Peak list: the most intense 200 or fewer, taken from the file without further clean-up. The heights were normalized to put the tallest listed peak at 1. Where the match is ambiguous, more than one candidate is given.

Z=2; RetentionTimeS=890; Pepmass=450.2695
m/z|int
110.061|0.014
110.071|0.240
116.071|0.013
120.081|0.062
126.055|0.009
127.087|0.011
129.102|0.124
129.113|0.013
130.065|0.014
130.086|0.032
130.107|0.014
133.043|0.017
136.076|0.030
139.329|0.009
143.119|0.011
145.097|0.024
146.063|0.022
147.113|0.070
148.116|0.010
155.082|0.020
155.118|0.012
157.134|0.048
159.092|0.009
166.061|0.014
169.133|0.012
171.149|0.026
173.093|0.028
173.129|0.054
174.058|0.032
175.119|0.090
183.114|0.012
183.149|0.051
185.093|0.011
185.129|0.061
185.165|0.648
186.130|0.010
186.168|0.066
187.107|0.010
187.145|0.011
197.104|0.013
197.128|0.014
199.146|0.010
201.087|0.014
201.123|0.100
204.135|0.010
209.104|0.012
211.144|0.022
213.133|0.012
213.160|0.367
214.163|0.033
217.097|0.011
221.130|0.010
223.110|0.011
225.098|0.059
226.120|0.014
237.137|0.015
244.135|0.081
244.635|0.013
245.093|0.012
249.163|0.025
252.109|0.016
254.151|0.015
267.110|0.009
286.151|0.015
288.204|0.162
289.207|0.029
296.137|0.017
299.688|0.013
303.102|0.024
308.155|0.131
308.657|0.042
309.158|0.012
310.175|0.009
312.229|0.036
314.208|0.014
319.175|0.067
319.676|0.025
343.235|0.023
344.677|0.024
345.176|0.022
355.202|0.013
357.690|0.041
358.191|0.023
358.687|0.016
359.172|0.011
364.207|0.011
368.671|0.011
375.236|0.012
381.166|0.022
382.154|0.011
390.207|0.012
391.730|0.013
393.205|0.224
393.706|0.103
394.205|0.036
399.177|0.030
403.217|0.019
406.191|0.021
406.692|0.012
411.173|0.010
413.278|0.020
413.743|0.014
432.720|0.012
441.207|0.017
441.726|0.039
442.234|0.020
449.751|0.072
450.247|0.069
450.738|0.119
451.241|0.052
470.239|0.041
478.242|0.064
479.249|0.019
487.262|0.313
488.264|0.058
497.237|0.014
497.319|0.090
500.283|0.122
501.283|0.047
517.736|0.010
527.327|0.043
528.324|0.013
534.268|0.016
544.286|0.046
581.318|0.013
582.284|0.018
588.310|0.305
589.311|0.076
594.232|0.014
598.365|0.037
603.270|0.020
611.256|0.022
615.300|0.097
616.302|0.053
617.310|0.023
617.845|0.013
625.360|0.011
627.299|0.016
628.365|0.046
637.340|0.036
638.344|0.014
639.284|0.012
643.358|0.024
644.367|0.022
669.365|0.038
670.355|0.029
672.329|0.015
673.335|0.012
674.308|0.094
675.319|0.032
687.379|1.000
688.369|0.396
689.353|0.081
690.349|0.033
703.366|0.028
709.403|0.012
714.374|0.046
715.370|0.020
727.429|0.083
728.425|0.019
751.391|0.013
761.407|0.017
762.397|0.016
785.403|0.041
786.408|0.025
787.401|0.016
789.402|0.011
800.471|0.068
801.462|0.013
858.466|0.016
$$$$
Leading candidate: VIVTPSQR
Probability correct: 98%
Close rivals: n/a
Mods: none; Molecular formula: C39H70N12O12; Precursor mass error: +0.9 ppm; Share of listed intensity explained: 40%; Protein match: Phosphoenolpyruvate carboxykinase [GTP], mitochondrial (Pck2, Q8BH04); Termini: one end was not made by the enzyme
Peak annotations: 129.113 (imm R); 173.129 (VT-CO internal); 175.119 (y1); 183.114 (VT-H2O internal); 185.093 (PS internal); 185.165 (a2); 186.168 (a2 iso1); 201.123 (VT internal); 213.160 (b2); 214.163 (b2 iso1); 244.135 (y4++); 244.635 (y4++ iso1); 286.151 (y2-NH3); 312.229 (b3); 314.208 (IVT internal); 390.207 (y3); 391.730 (y7-H2O++); 413.278 (b4); 470.239 (y4-NH3); 487.262 (y4); 488.264 (y4 iso1); 588.310 (y5); 589.311 (y5 iso1); 669.365 (y6-H2O); 670.355 (y6-NH3); 687.379 (y6)

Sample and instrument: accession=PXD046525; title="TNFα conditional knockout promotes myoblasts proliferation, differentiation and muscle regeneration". Sample species: Mus musculus. The proteins had been digested by trypsin. Instrument = Orbitrap Exploris 480; fragmentation = HCD.